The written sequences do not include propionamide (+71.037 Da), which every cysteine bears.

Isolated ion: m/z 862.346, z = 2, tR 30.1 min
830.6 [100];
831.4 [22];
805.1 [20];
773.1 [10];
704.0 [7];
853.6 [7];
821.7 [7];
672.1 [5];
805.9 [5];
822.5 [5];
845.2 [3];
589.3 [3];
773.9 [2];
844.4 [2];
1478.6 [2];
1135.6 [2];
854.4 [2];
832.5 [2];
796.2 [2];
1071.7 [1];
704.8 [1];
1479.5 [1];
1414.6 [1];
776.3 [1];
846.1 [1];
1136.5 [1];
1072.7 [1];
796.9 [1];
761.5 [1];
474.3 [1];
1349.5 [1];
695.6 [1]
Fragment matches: 1135.6 y9, 704.0 y11²⁺, 805.1 y13²⁺, 589.3 b5, 1478.6 b12, 853.6 p-H2O²⁺, 1136.5 y9 iso1, 1479.5 b12 iso1
Rank 1: DSDRDYFM[+15.9949]SSEEAR (0.99)
Modified residues: oxidation on M8
Chemical formula: C69H102N20O30S
Intensity explained: 20%
Bonds covered: 4 of 13
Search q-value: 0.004
Precursor neutral mass: 1722.677 Da
Order not fixed by the main ion series: S2-D3, R4-D5, Y6-E12, A13-R14

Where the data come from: Experimental condition: run type: fraction series; organism: Methanosaeta and Candidatus Velamenicoccus archaeovorus (enrichment culture); material: cells; medium: methanogenic medium with limonene as carbon source; fraction: gel slice 10. The peptides come from proteins digested with trypsin. Instrument: LTQ Orbitrap Velos (fragmentation by CID). Expect fragment mass errors of up to 0.5 m/z.